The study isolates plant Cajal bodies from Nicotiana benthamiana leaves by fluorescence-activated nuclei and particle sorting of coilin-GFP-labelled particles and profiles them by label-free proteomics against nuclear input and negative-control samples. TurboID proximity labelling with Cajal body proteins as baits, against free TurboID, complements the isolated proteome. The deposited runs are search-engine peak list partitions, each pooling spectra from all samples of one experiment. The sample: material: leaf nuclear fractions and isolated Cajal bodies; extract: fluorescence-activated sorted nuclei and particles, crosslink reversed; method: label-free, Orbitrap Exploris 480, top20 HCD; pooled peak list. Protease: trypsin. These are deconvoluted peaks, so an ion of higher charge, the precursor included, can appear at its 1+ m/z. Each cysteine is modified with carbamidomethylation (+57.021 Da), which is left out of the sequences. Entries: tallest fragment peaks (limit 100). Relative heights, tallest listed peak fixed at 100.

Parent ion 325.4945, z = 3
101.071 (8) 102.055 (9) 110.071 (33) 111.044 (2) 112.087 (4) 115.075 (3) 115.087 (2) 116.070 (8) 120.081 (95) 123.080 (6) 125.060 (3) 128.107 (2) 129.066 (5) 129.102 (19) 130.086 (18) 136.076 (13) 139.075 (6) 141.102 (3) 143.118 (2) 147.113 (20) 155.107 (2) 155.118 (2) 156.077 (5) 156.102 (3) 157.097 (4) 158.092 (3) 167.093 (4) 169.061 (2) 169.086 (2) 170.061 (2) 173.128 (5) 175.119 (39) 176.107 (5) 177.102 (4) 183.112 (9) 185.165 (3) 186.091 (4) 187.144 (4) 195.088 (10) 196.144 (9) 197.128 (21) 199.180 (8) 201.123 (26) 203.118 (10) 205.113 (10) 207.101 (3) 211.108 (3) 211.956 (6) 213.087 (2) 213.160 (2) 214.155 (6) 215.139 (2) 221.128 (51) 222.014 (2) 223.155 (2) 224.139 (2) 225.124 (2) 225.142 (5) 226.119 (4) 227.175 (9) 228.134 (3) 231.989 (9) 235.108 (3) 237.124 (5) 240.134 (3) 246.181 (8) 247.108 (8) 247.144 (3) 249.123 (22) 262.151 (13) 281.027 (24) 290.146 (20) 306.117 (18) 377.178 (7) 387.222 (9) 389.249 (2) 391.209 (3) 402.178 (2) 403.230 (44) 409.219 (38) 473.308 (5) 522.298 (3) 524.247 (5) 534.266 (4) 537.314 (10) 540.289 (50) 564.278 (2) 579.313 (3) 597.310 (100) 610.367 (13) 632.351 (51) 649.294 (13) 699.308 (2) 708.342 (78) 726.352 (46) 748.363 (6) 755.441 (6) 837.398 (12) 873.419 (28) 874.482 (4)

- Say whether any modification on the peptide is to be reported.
  No, none to report.

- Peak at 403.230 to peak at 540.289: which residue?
  A difference of 137.059 is observed; it matches histidine (H), residue mass 137.059.

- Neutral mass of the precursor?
  Neutral mass = 3 × (m/z − 1.00728) = 973.462 Da.

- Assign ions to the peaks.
  y1 +R at 175.119, y2 +D at 290.146, y3 +L at 403.230, y4 +H at 540.289, y5 +G at 597.310, y6 +E at 726.352, y7 +F at 873.419, b2 +TF at 249.123, y1-NH3 at 158.092, y6-H2O at 708.342, a2 at 221.128, internal-GH-CO at 167.093, internal-GH at 195.088, E immonium at 102.055, H immonium at 110.071, R-NH3 immonium at 112.087, F immonium at 120.081

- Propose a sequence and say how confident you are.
  1) TFEGHLDR - very strong

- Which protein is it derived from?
  U4/U6 small nuclear ribonucleoprotein PRP4-like protein (LOC104233160, A0A1U7XEB7, Nicotiana sylvestris), residues 361 to 368 (shared; other genes: 1).